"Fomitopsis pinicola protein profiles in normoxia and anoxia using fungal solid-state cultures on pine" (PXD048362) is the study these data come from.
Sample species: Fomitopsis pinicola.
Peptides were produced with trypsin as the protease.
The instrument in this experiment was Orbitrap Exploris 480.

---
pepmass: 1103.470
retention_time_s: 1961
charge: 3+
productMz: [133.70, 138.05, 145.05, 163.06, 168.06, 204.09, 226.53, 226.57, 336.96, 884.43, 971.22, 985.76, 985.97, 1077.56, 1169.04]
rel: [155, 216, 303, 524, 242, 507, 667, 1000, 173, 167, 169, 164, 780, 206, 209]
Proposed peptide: no peptide assigned